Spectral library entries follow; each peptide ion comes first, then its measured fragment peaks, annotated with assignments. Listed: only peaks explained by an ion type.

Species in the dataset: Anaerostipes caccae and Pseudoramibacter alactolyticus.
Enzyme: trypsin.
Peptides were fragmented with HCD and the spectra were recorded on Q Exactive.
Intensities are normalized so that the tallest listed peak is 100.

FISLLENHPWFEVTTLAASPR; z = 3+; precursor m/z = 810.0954
201.123 [10] (internal IS)
233.165 [91] (a2)
255.145 [9] (y2-NH3)
261.160 [25] (b2)
330.182 [15] (b3-H2O)
348.192 [13] (b3)
359.205 [11] (y3)
430.240 [18] (y4)
443.262 [9] (b4-H2O)
501.279 [43] (y5)
614.362 [25] (y6)
715.411 [29] (y7)
797.415 [8] (y14-H2O^2)
816.458 [46] (y8)
863.446 [8] (y15^2)
915.528 [23] (y9)
984.505 [20] (y17^2)
1041.056 [10] (y18^2)
1044.567 [18] (y10)
1076.044 [18] (y19-NH3^2)
1084.562 [78] (y19^2)
1191.643 [18] (y11)
1377.713 [13] (y12)
1474.771 [100] (y13)
1513.765 [11] (b12)
Conf.: 99%